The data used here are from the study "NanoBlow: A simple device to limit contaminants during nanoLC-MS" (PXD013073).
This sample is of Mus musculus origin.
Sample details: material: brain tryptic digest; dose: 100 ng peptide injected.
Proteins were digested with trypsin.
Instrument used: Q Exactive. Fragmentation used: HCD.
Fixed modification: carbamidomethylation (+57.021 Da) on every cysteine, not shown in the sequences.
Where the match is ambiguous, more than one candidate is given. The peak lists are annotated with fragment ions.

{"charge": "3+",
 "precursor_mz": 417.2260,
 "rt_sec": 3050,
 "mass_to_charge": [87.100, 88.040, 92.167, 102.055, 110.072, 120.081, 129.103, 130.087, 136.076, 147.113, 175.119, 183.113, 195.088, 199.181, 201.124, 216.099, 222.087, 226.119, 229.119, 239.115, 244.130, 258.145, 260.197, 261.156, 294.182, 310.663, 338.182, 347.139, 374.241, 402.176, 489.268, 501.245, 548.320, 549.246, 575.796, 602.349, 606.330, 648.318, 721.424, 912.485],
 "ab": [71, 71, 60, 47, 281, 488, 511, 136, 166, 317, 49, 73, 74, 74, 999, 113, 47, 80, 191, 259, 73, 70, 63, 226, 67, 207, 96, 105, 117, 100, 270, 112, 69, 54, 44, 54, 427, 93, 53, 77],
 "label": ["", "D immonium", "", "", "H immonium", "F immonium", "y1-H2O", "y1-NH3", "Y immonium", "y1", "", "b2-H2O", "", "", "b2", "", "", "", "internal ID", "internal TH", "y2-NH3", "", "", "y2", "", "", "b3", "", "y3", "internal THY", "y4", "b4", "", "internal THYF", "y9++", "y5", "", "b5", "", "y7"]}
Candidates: {"VTHYFIDLNK": "99%"}
Modified residues: none | Molecular formula: C59H88N14O16 | Monoisotopic mass: 1248.6503 Da | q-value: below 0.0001 | From protein: Phytanoyl-CoA hydroxylase-interacting protein (Phyhip, Q8K0S0) | Position in protein: 34-43 | Organism: Mus musculus | Neutral mass: 1248.656 Da